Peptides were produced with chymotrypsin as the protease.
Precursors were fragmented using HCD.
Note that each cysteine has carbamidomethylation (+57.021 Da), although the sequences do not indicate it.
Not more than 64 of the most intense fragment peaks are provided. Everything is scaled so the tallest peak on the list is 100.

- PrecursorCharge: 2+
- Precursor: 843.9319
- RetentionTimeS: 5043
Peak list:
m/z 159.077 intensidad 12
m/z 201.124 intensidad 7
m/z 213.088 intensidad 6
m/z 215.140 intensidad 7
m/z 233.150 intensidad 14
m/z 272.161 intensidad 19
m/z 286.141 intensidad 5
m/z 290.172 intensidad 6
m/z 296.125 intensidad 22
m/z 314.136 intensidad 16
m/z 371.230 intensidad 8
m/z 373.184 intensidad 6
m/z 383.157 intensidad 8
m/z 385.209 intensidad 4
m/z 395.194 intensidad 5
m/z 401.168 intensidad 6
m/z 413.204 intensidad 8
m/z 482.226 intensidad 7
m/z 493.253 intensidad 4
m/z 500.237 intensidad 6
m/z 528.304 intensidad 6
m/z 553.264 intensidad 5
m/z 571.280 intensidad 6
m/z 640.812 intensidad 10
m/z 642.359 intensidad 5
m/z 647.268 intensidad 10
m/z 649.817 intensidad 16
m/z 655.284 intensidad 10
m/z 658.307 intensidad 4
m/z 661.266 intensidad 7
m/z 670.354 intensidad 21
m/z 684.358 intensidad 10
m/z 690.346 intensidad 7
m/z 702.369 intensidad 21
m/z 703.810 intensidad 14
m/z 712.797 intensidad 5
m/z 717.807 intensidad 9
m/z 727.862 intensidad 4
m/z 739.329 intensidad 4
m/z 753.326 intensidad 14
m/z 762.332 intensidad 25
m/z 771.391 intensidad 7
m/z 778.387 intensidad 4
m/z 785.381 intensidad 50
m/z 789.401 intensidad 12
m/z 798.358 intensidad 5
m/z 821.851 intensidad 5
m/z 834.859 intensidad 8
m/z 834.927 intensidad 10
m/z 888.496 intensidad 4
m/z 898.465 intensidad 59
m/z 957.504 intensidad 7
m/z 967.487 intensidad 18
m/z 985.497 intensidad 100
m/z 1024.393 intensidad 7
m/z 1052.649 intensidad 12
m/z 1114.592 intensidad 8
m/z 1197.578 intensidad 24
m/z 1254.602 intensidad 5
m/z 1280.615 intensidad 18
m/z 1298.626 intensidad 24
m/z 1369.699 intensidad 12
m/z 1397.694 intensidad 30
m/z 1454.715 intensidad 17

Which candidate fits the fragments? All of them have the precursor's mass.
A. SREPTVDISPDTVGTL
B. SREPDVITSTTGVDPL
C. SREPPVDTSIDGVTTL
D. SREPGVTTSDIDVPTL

A = SREPTVDISPDTVGTL. Matched b and y ion counts: 18 for A, 7 for B, 7 for C and 5 for D.

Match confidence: almost certain
Fragment assignments: int(GT) at 159.08; int(TV) at 201.12; int(PD) at 213.09; y2-H2O at 215.14; y2 at 233.15; y3-H2O at 272.16; y3 at 290.17; int(PDT-H2O) at 296.13; int(PDT) at 314.14; y4-H2O at 371.23; b3 at 373.18; int(SPDT) at 401.17; int(PTVD) at 413.20; b9(2+) at 493.25; b5 at 571.28; b12-H2O(2+) at 640.81; a6 at 642.36; b12(2+) at 649.82; b6 at 670.35; y7-H2O at 684.36; b13-H2O(2+) at 690.35; y7 at 702.37; b14(2+) at 727.86; y8-H2O at 771.39; b15(2+) at 778.39; b7 at 785.38; y8 at 789.40; prec-H2O(2+) at 834.93; b8 at 898.47; a9 at 957.50; b9-H2O at 967.49; b9 at 985.50; b11 at 1197.58; b12-H2O at 1280.62; b12 at 1298.63; a13 at 1369.70; b13 at 1397.69; b14 at 1454.72